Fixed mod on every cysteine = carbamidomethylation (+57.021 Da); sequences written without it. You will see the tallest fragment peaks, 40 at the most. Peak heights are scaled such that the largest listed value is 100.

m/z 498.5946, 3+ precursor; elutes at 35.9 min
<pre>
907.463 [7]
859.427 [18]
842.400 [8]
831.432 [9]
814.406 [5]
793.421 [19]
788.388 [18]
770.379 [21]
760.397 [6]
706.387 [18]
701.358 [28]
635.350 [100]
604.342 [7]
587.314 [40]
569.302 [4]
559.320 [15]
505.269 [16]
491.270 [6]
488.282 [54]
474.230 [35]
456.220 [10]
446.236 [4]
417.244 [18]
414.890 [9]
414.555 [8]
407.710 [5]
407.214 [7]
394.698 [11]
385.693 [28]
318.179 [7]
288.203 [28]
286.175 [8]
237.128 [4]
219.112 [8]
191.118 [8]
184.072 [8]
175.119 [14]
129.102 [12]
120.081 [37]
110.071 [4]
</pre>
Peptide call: RTESINSAFAELR
Assignment confidence: 99%
Mods: none
Formula: C63H104N20O22
Calculated mass: 1492.7634 Da
Precursor error: -1.0 ppm
Fragment ions: 635.35 y5, 488.28 y4, 587.31 b5, 120.08 imm F, 474.23 b4, 288.20 y2, 701.36 b6, 385.69 b7-H2O 2+, 770.38 b7-H2O, 793.42 y7, 788.39 b7, 417.24 y3, 706.39 y6, 859.43 b8, 559.32 a5, 175.12 y1, 394.70 b7 2+, 456.22 b4-H2O, 831.43 a8, 219.11 internal-AF, 842.40 b8-NH3, 191.12 internal-AF-CO, 907.46 y8, 318.18 y5 2+, 760.40 a7, 569.30 b5-H2O, 446.24 a4

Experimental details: Sample conditions: run type: standard. Fragmentation was done with HCD. Material: synthetic peptides.